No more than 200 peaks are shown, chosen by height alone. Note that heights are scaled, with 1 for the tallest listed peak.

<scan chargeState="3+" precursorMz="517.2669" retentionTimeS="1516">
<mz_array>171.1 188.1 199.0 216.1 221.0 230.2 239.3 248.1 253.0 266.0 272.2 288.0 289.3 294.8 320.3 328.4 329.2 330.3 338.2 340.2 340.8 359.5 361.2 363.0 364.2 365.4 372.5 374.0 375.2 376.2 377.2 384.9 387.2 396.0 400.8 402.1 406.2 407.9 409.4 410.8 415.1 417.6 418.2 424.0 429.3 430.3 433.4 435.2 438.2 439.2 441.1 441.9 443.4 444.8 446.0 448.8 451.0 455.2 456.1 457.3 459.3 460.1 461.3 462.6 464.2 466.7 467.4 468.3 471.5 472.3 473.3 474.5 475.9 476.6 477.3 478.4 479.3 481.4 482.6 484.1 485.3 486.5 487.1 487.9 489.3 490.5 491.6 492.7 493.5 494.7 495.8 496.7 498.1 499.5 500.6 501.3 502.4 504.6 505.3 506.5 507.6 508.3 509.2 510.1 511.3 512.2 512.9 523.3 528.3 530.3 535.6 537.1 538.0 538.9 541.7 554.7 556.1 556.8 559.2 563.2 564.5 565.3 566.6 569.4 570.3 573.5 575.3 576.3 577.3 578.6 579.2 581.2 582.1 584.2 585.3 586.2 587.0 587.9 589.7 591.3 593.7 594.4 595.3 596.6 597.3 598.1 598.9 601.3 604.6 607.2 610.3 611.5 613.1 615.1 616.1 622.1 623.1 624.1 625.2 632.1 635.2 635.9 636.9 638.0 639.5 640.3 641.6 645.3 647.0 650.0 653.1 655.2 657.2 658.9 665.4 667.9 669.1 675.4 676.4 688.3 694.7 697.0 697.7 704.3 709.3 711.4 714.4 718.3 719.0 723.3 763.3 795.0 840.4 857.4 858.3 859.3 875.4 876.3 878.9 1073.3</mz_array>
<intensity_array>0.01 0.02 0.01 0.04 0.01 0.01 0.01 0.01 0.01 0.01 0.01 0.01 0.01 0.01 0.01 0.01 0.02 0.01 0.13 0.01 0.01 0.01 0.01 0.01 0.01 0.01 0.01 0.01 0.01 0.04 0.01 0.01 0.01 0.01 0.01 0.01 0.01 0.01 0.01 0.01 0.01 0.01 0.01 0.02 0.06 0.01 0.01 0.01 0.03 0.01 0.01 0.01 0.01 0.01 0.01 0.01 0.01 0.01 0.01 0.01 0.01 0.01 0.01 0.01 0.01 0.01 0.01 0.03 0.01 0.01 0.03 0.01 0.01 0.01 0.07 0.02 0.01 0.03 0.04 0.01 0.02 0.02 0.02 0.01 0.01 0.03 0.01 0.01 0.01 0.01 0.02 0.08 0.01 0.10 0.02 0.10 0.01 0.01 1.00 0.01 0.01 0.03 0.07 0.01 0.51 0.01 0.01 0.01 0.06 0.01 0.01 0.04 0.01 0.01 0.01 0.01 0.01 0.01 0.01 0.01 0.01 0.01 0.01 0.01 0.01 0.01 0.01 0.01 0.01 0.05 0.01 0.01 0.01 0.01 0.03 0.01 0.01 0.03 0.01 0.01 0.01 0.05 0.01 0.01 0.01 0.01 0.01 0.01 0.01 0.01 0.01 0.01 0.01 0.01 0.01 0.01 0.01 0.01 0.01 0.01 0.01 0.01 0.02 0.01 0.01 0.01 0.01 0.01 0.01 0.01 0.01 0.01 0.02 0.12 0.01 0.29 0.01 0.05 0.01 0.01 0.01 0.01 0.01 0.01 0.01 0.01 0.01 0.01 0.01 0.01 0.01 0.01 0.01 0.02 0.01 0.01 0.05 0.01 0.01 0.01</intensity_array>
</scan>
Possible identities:
#1 NTFDHPYPTTK(tmt) | 0.99
Molecular formula: C68[13C]4H105N16[15N]O21
Calculated mass: 1548.7775 Da
Backbone bonds with an ion: 6 of 10
Protein: DDB1- and CUL4-associated factor 7 (DCAF7, P61962)
Taxon: Homo sapiens
Precursor neutral mass: 1548.779 Da
Residues the ladder does not order: N1-T2, D4-H5, P6-Y7, P8-T9
Marked peaks: 188.1 -> a2; 216.1 -> b2; 338.2 -> y4^2; 376.2 -> y1; 377.2 -> y1 13C; 429.3 -> b7-18^2; 438.2 -> b7^2; 468.3 -> y6^2; 477.3 -> y2; 478.4 -> y2 13C; 511.3 -> parent-18^3; 585.3 -> y8-18^2; 587.9 -> b10^2; 594.4 -> y8^2; 658.9 -> y9-18^2; 667.9 -> y9^2; 675.4 -> y4; 676.4 -> y4 13C; 857.4 -> b7-18; 858.3 -> b7-18 13C; 875.4 -> b7; 876.3 -> b7 13C

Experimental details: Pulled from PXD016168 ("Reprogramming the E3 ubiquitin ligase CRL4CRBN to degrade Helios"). Sample origin: Homo sapiens. The sample: run type: fraction series; strain: Jurkat; material: cells; health: T-cell acute lymphoblastic leukemia cell line; time: 4 hours; tmt channels: vehicle (DMSO) x3, ALV1 1 µM, ALV2 1 µM; fraction: 5. Enzyme: trypsin. Acquired on Orbitrap Fusion Lumos with CID. The fragment scans are low resolution (about ±0.5 m/z).